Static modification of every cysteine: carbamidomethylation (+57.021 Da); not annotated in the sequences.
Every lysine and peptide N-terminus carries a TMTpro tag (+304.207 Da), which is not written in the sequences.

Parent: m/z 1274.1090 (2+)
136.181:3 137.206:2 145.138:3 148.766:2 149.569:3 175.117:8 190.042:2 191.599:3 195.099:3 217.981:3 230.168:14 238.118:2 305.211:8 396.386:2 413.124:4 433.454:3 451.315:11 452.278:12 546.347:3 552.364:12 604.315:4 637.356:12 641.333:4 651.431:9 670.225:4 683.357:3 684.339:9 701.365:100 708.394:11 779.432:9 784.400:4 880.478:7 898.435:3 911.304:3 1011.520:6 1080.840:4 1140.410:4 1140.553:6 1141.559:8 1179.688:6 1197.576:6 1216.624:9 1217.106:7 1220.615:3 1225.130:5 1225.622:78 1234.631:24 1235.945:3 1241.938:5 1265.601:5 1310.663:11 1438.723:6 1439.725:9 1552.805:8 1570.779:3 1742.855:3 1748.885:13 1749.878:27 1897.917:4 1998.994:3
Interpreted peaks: 175.117 = y1 +R, 604.315 = y5, 701.365 = y6 +P, 452.278 = b1 +F, 637.356 = b3 +GQ, 708.394 = b4 +A, 779.432 = b5 +A, 880.478 = b6 +T, 1011.520 = b7 +M, 1140.553 = b8 +E, 1197.576 = b9 +G, 1310.663 = b10 +I, 1438.723 = b12 +GA, 684.339 = y6-NH3, 784.400 = y7-H3PO4, 898.435 = y9-H3PO4, 1748.885 = b16-H3PO4, 1225.130 = parent-H3PO4++, 1265.601 = parent-NH3++, 305.211 = whole tag, 1141.559 = b8 M+1, 1439.725 = b12 M+1, 1749.878 = b16-H3PO4 M+1
Candidate: FGQAATMEGIGAIGGT[Phospho]PPAFNR
Chance of being right: 99%
Chemical formula: C103[13C]7H173N28[15N]2O35PS | Precursor error: -10.9 ppm | Backbone bonds with an ion: 13 of 21 | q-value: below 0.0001

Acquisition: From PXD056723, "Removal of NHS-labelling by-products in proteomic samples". Species listed for the study: Homo sapiens and Bos taurus. The sample: strain: Expi293; material: cell line tryptic peptides; treatment: pooled quench conditions; extract: phosphopeptide enriched (Zr IMAC); pooled channels: Tris, hydroxylamine, methylamine quench. Cleaved with trypsin. Instrument: Orbitrap Ascend, HCD.